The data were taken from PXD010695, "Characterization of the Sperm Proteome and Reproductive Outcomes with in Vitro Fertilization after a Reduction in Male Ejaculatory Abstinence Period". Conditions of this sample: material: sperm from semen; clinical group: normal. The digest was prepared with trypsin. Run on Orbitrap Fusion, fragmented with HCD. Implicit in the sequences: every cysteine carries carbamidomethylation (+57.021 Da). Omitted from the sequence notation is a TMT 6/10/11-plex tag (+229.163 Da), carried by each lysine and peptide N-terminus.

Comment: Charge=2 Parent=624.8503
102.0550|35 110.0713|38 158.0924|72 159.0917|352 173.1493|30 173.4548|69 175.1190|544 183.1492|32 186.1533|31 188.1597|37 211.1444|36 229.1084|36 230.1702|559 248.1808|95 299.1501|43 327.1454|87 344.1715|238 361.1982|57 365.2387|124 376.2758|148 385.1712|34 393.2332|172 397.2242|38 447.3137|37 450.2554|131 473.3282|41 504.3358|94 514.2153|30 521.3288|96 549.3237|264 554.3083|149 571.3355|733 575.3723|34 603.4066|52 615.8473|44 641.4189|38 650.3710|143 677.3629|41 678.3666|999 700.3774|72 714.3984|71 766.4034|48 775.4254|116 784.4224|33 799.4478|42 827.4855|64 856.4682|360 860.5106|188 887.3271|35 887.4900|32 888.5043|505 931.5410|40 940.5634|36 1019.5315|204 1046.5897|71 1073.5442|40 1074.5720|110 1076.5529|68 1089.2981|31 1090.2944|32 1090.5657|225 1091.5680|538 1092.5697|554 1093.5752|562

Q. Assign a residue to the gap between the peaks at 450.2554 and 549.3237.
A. The peaks are 99.0683 apart, matching valine (V) with residue mass 99.0684.

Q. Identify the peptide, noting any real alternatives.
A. YGVEPLWR
Assignment confidence: 99%
Also possible: none found

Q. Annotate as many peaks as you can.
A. 102.0550 (Imm-E) | 158.0924 (y(1)-NH3) | 159.0917 (Imm-W) | 175.1190 (y(1)) | 183.1492 (int PL-CO) | 211.1444 (int PL) | 230.1702 (tag ion) | 344.1715 (y(2)-NH3) | 361.1982 (y(2)) | 365.2387 (a(1)) | 393.2332 (b(1)) | 397.2242 (int PLW) | 450.2554 (b(2)) | 521.3288 (a(3)) | 549.3237 (b(3)) | 554.3083 (y(4)-NH3) | 571.3355 (y(4)) | 615.8473 (precursor-H2O^2) | 650.3710 (a(4)) | 678.3666 (b(4)) | 700.3774 (y(5)) | 775.4254 (b(5)) | 799.4478 (y(6)) | 856.4682 (y(7)) | 860.5106 (a(6)) | 888.5043 (b(6))

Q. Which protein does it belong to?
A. Tektin bundle-interacting protein 1 (TEKTIP1, A6NCJ1), residues 156 to 163.

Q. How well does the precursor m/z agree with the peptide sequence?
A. The calculated m/z is 624.8506, so the error is -0.4 ppm.

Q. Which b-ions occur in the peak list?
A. b1, b2, b3, b4, b5 and b6.

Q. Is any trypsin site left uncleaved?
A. No missed sites.